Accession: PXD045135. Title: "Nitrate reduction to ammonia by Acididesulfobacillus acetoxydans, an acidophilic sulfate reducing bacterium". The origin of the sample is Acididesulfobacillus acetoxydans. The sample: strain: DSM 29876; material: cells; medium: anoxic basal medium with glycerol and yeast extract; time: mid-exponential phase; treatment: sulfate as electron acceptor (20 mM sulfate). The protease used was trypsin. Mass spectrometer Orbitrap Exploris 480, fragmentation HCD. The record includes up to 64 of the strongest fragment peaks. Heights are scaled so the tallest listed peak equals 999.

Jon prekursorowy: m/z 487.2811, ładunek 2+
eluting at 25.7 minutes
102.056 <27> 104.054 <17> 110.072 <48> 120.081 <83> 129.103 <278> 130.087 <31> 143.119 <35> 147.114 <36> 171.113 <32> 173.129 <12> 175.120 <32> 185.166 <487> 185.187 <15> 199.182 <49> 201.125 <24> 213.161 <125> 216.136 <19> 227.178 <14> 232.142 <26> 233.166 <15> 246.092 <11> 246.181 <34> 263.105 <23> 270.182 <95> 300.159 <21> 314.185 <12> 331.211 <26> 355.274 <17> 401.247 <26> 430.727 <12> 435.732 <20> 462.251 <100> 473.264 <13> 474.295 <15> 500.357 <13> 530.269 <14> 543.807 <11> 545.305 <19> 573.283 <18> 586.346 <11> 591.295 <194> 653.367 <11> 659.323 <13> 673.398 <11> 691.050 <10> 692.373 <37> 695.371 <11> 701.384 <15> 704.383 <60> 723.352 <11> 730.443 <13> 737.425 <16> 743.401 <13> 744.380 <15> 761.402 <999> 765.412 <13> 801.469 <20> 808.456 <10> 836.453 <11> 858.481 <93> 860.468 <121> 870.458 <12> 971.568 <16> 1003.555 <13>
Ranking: {"LVGLEMVGR": "99%"}
Mods: none | Elemental formula: C42H76N12O12S | Calculated monoisotopic mass: 972.5426 Da | Explained intensity: 67% | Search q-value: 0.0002 | Source protein: Aminomethyltransferase (gcvT, A0A8S0WQU4) | Residues: 292-300
Peaks accounted for:
102.056 → imm. E
104.054 → imm. M
143.119 → internal-GL-CO
171.113 → internal-GL
175.120 → y1
185.166 → a2
213.161 → b2
232.142 → y2
270.182 → b3
300.159 → internal-GLE
314.185 → y3-NH3
331.211 → y3
462.251 → y4
573.283 → y5-H2O
591.295 → y5
704.383 → y6
744.380 → y7-NH3
761.402 → y7
860.468 → y8